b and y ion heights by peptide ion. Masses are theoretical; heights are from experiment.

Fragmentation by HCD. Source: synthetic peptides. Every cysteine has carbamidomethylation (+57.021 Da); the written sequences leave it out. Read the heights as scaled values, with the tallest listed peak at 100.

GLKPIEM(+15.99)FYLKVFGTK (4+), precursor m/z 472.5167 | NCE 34
147.113=47.6 "y1+" | 171.113=36.6 "b2+" | 226.629=3.5 "y4++" | 248.160=22.1 "y2+" | 299.208=7.9 "b3+" | 305.182=55.0 "y3+"
396.261=22.5 "b4+" | 396.753=25.6 "y7++" | 417.227=6.8 "y10+++" | 452.250=100.0 "y4+" | 478.284=42.5 "y8++" | 509.345=42.8 "b5+"
530.286=17.2 "y13+++" | 551.319=93.8 "y5+" | 551.818=46.4 "y9++" | 572.985=18.4 "y14+++" | 625.336=21.1 "y10++" | 638.387=37.1 "b6+"
679.414=86.8 "y6+" | 689.857=17.2 "y11++" | 746.399=9.1 "y12++" | 785.423=12.5 "b7+" | 792.498=70.4 "y7+" | 794.926=33.4 "y13++"
932.491=3.3 "b8+" | 955.561=35.4 "y8+" | 1102.630=16.0 "y9+" | 1378.708=3.3 "y11+"

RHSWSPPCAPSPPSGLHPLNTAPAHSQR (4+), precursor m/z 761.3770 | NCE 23
175.119=4.3 "y1+" | 376.185=5.5 "b6++" | 424.712=5.3 "b7++" | 504.727=20.2 "b8++" | 540.246=34.4 "b9++" | 567.279=3.6 "b4+"
588.772=6.0 "b10++" | 593.980=56.9 "y17+++" | 632.288=11.2 "b11++" | 654.311=33.0 "b5+" | 655.341=29.3 "y19+++" | 679.020=6.8 "y20+++"
695.358=14.2 "y6+" | 726.022=3.0 "b20+++" | 751.363=2.9 "b6+" | 797.066=31.7 "y23+++" | 841.940=19.5 "y16++" | 867.443=2.7 "y8+"
890.466=60.4 "y17++" | 933.982=19.9 "y18++" | 982.508=100.0 "y19++" | 1008.447=4.8 "b8+" | 1018.027=10.5 "y20++" | 1079.484=37.4 "b9+"
1098.042=3.6 "y21++" | 1146.569=6.2 "y22++" | 1191.623=5.7 "y11+" | 1263.569=5.8 "b11+"

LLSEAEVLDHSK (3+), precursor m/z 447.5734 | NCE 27
147.113=3.3 "y1+" | 227.175=32.0 "b2+" | 234.145=9.2 "y2+" | 300.161=7.4 "y5++" | 314.207=1.3 "b3+" | 349.695=5.8 "y6++"
371.204=18.4 "y3+" | 414.217=2.0 "y7++" | 449.735=26.7 "y8++" | 486.231=29.8 "y4+" | 514.256=9.4 "y9++" | 557.772=100.0 "y10++"
599.315=59.4 "y5+" | 614.314=29.1 "y11++" | 643.330=3.8 "b6+" | 698.383=43.4 "y6+" | 742.398=1.1 "b7+" | 827.426=29.5 "y7+"
898.463=59.6 "y8+" | 1027.505=7.9 "y9+" | 1114.537=5.0 "y10+"

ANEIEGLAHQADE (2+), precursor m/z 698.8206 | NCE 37
148.060=7.0 "y1+" | 186.087=100.0 "b2+" | 263.087=10.0 "y2+" | 315.130=98.2 "b3+" | 428.214=6.4 "b4+" | 462.183=6.7 "y4+"
599.242=51.1 "y5+" | 670.279=19.5 "y6+" | 783.363=7.9 "y7+" | 840.385=23.9 "y8+" | 969.427=17.4 "y9+" | 1082.511=9.3 "y10+"

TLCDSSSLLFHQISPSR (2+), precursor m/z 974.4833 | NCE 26
175.119=8.6 "y1+" | 215.139=10.9 "b2+" | 359.204=22.0 "y3+" | 375.170=9.1 "b3+" | 446.236=79.5 "y4+" | 490.197=15.6 "b4+"
559.320=31.9 "y5+" | 687.378=45.7 "y6+" | 729.889=47.9 "y13++" | 787.402=10.2 "y14++" | 824.437=72.7 "y7+" | 864.377=12.6 "b8+"
867.417=100.0 "y15++" | 923.959=13.6 "y16++" | 971.506=82.5 "y8+" | 977.461=11.7 "b9+" | 1084.590=50.0 "y9+" | 1197.674=19.4 "y10+"
1261.588=16.5 "b11+" | 1284.706=24.9 "y11+" | 1371.738=14.2 "y12+" | 1389.647=25.1 "b12+" | 1458.770=14.4 "y13+" | 1502.731=33.1 "b13+"
1573.797=20.5 "y14+" | 1589.763=9.4 "b14+"

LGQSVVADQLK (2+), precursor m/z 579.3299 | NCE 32
147.113=11.1 "y1+" | 171.113=22.2 "b2+" | 260.197=10.7 "y2+" | 299.171=30.5 "b3+" | 337.198=2.6 "y6++" | 386.203=11.5 "b4+"
386.732=0.8 "y7++" | 388.255=16.5 "y3+" | 430.248=0.2 "y8++" | 485.272=44.8 "b5+" | 494.277=2.1 "y9++" | 503.282=26.3 "y4+"
574.320=68.8 "y5+" | 584.340=1.0 "b6+" | 655.377=1.5 "b7+" | 673.388=100.0 "y6+" | 772.456=34.4 "y7+" | 859.488=62.9 "y8+"
898.463=0.8 "b9+" | 987.547=3.6 "y9+" | 1011.547=0.3 "b10+" | 1044.568=23.7 "y10+"

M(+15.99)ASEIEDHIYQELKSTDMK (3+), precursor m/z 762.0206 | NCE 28
147.113=32.8 "y1+" | 219.080=62.1 "b2+" | 278.153=76.5 "y2+" | 435.154=6.7 "b4+" | 581.260=9.4 "y5+" | 709.355=53.3 "y6+"
746.877=18.8 "y12++" | 804.390=8.9 "y13++" | 868.912=47.3 "y14++" | 925.454=30.1 "y15++" | 951.482=25.9 "y8+" | 989.975=20.9 "y16++"
1003.954=28.7 "b17++" | 1033.491=100.0 "y17++" | 1069.010=18.1 "y18++" | 1079.540=9.7 "y9+"

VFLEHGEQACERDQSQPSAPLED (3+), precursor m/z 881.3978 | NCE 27
247.144=2.1 "b2+" | 263.087=10.3 "y2+" | 473.224=84.4 "y4+" | 544.261=6.7 "y5+" | 626.330=4.0 "b5+" | 728.346=35.7 "y7+"
728.836=2.3 "b12++" | 850.378=9.7 "b14++" | 893.894=11.3 "b15++" | 957.924=90.9 "b16++" | 1006.450=4.0 "b17++" | 1049.966=20.6 "b18++"
1071.495=19.3 "y10+" | 1077.461=14.5 "y19++" | 1085.484=100.0 "b19++" | 1190.553=15.9 "b21++"

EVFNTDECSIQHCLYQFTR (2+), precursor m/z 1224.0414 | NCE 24
175.119=28.3 "y1+" | 229.118=7.5 "b2+" | 276.167=20.9 "y2+" | 376.187=7.3 "b3+" | 423.235=46.9 "y3+" | 551.294=49.1 "y4+"
591.277=9.4 "b5+" | 706.304=22.8 "b6+" | 714.357=45.6 "y5+" | 806.872=9.2 "y12++" | 827.441=35.5 "y6+" | 835.347=20.0 "b7+"
871.393=66.3 "y13++" | 928.906=22.3 "y14++" | 979.430=30.5 "y15++" | 987.472=69.7 "y7+" | 995.378=7.4 "b8+" | 1036.452=54.3 "y16++"
1082.410=12.3 "b9+" | 1109.986=100.0 "y17++" | 1124.531=98.2 "y8+" | 1159.520=17.8 "y18++" | 1195.494=14.2 "b10+" | 1252.589=96.8 "y9+"
1323.552=17.2 "b11+" | 1365.673=17.5 "y10+" | 1452.705=28.7 "y11+" | 1460.611=23.8 "b12+" | 1612.736=33.7 "y12+" | 1620.642=6.9 "b13+"
1733.726=12.7 "b14+" | 1741.778=16.3 "y13+" | 1856.805=12.7 "y14+" | 1896.789=13.7 "b15+"

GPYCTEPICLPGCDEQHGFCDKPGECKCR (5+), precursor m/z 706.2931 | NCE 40
155.081=42.9 "b2+" | 175.119=29.4 "y1+" | 318.145=11.6 "b3+" | 405.173=4.3 "y6++" | 453.700=29.9 "y7++" | 463.245=8.3 "y3+"
478.175=11.5 "b4+" | 517.747=12.6 "y8++" | 579.223=4.7 "b5+" | 623.275=22.2 "y4+" | 655.276=3.7 "y10++" | 708.266=29.5 "b6+"
728.810=2.9 "y11++" | 747.296=3.5 "y18+++" | 752.318=8.5 "y5+" | 757.321=10.9 "y12++" | 779.647=7.5 "y19+++" | 805.319=6.1 "b7+"
809.339=26.9 "y6+" | 817.342=5.8 "y20+++" | 825.850=12.7 "y13++" | 906.392=100.0 "y7+" | 908.380=17.0 "y22+++" | 918.403=12.2 "b8+"
1011.914=2.8 "y16++" | 1034.487=18.3 "y8+" | 1078.433=4.3 "b9+" | 1120.440=5.7 "y18++" | 1168.967=2.6 "y19++" | 1309.545=4.5 "y10+"
1513.635=6.1 "y12+"